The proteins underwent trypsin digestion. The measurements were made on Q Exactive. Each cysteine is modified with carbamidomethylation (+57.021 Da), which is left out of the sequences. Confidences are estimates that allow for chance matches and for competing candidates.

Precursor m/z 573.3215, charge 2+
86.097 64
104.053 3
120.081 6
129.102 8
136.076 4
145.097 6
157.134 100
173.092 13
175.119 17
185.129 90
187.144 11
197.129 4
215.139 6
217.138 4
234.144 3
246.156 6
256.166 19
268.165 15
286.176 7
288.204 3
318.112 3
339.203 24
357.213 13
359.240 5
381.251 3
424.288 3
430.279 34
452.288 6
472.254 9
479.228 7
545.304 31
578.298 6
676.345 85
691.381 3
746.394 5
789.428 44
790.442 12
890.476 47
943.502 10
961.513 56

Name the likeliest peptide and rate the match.
* ALATIMDAIAR: high, 99%

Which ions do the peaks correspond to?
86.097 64 imm(L/I)
104.053 3 imm(M)
120.081 6 ?
129.102 8 ?
136.076 4 ?
145.097 6 int(AT-CO)
157.134 100 a2+
173.092 13 int(AT)
175.119 17 y1+
185.129 90 b2+
187.144 11 int(TI-CO)
197.129 4 int(TI-H2O)
215.139 6 int(TI)
217.138 4 ?
234.144 3 ?
246.156 6 y2+
256.166 19 b3+
268.165 15 int(LAT-H2O)
286.176 7 int(LAT)
288.204 3 ?
318.112 3 int(MDA)
339.203 24 b4-H2O+
357.213 13 b4+
359.240 5 y3+
381.251 3 ?
424.288 3 ?
430.279 34 y4+
452.288 6 b5-H2O+
472.254 9 y9-H2O++
479.228 7 ?
545.304 31 y5+
578.298 6 ?
676.345 85 y6+
691.381 3 ?
746.394 5 ?
789.428 44 y7+
790.442 12 ?
890.476 47 y8+
943.502 10 y9-H2O+
961.513 56 y9+

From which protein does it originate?
Oxidoreductase (FRAAL4891, Q0RG57), residues 264 to 274.

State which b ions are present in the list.
b2, b3 and b4.

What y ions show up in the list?
y1, y2, y3, y4, y5, y6, y7, y8 and y9.